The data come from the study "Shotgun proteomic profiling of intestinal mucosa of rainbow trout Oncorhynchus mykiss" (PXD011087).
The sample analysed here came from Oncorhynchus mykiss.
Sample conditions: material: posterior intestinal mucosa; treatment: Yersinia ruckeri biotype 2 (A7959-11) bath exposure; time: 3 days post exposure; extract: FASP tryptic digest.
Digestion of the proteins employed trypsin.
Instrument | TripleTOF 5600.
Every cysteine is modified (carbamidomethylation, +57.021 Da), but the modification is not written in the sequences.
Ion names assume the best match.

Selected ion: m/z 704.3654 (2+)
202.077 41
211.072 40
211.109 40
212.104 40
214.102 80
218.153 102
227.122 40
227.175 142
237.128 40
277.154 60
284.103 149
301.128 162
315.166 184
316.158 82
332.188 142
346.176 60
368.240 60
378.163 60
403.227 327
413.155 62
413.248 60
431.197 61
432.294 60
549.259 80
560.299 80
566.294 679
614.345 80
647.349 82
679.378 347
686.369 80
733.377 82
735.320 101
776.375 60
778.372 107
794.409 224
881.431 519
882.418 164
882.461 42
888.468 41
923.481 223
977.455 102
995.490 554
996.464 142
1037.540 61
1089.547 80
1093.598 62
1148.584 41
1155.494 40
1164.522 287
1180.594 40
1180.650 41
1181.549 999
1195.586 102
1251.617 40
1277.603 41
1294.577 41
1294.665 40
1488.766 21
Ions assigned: y2 +AK = 218.153, y3 +N = 332.188, y4 +A = 403.227, y5 +Y = 566.294, y6 +I = 679.378, y7 +D = 794.409, y8 +S = 881.431, y9 +N = 995.490, y10 +W = 1181.549, y11 +I = 1294.665, b2 +II = 227.175, b3 +W = 413.248, y3-17 = 315.166, y5-17 = 549.259, y9-18 = 977.455, y10-17 = 1164.522, y11-17 = 1277.603, int(IY) = 277.154, int(WN) = 301.128
Possible peptides:
#1 IIWNSDIYANAK (confidence 0.99)
Modified residues: none | Molecular formula: C65H98N16O19 | Error: -2.2 ppm | Intensity explained: 65% | Backbone bonds with an ion: 10 of 11 | Stretches of unproven order: A11-K12